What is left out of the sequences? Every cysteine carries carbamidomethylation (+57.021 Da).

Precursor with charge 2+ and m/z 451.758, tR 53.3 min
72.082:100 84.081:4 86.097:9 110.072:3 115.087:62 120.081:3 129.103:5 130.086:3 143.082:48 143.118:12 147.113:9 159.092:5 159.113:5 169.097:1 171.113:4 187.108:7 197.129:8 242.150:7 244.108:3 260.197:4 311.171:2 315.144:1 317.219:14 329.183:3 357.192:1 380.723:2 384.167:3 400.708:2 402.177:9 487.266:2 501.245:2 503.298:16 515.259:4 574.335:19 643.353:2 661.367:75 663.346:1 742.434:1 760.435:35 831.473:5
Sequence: AAVSAWGLK - 0.99
Formula: C42H67N11O11; Calculated monoisotopic mass: 901.5022 Da; Bonds covered: 8 of 8; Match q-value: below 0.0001; Neutral mass: 901.501 Da; Stretches of unproven order: none
Marked peaks:
imm. V: 72.082
imm. K-NH3: 84.081
imm. L/I: 86.097
a2: 115.087
y1-H2O: 129.103
y1-NH3: 130.086
b2: 143.082
int(AV-CO): 143.118
y1: 147.113
imm. W: 159.092
int(VS-CO): 159.113
int(VS-H2O): 169.097
int(AV): 171.113
int(VS): 187.108
b3: 242.150
int(WG): 244.108
y2: 260.197
b4-H2O: 311.171
int(AWG): 315.144
y3: 317.219
b4: 329.183
int(WGL): 357.192
y7++: 380.723
int(SAWG): 402.177
y4: 503.298
y5: 574.335
y6-H2O: 643.353
y6: 661.367
y7: 760.435
y8: 831.473

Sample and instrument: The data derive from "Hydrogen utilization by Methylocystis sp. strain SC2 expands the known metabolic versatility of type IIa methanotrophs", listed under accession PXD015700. Sample species: Methylocystis hydrogenophila. The sample: strain: SC2; material: cells. The digestion used trypsin. Run on Q Exactive.